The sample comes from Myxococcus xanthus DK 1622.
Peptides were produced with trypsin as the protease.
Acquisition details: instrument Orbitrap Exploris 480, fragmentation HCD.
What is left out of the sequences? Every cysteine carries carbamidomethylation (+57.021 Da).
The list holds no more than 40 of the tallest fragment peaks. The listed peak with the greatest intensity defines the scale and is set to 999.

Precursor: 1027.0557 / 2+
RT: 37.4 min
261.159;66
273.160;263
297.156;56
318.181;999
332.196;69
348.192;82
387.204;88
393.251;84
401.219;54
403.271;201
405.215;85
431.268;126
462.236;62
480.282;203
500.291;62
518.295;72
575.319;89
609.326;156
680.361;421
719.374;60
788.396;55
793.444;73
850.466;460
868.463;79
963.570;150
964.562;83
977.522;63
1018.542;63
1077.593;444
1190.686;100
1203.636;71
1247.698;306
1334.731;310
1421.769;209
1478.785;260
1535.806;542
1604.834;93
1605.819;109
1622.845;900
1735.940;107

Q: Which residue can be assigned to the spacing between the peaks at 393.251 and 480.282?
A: The spacing comes out at 87.031. That corresponds to serine (S), residue mass 87.032.

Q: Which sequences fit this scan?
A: VAFISGGSSGINLGIAESFVK [0.99]

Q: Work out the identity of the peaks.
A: 318.181 -> b3, 1622.845 -> y17, 1535.806 -> y16, 850.466 -> y8, 1077.593 -> y10, 680.361 -> y6, 1334.731 -> y13, 1247.698 -> y12, 1478.785 -> y15, 1421.769 -> y14, 480.282 -> y4, 403.271 -> a4, 609.326 -> y5, 431.268 -> b4, 1605.819 -> y17-NH3, 1735.940 -> y18, 1190.686 -> y11, 1604.834 -> y17-H2O, 575.319 -> b6, 405.215 -> internal FISG, 393.251 -> y3, 348.192 -> internal FIS, 868.463 -> y18^2, 793.444 -> y7, 518.295 -> b5, 1203.636 -> b13, 332.196 -> internal AFI, 261.159 -> internal FI, 1018.542 -> parent-NH3^2, 977.522 -> y20^2, 500.291 -> b5-H2O, 719.374 -> b8, 788.396 -> b9-H2O

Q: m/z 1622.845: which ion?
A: The signal at m/z 1622.845 is annotated y17: the last 17 residues (SGGSSGINLGIAESFVK), charge 1+.

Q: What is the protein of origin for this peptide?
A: Oxidoreductase, short chain dehydrogenase/reductase family (MXAN_5838, Q1D048), residues 15 to 35.

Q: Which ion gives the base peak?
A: The ion at m/z 318.181 is b3, corresponding to the first 3 residues (VAF), charge 1+.

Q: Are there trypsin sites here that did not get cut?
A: It has none.